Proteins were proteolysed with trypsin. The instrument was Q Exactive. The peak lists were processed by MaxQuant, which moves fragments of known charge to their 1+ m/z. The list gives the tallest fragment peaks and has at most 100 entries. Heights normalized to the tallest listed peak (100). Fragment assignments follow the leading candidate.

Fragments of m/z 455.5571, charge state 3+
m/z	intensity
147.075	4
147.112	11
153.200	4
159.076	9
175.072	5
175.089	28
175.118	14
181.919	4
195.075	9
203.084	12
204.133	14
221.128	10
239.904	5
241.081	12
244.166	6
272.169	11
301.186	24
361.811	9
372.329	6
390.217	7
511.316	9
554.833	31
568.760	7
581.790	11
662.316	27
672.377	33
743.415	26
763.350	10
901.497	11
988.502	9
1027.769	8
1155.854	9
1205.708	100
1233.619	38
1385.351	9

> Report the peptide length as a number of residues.
14 residues in total.

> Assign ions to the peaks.
147.08 → internal-SS-CO
147.11 → y1
159.08 → internal-AS
175.07 → internal-SS
175.09 → a2
203.08 → b2
204.13 → y2
301.19 → y3
581.79 → y12^2
672.38 → y6
743.42 → y7
901.50 → y9
988.50 → y10
1233.62 → y13

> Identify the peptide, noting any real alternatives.
  MASSSGTATNRPGK | 99%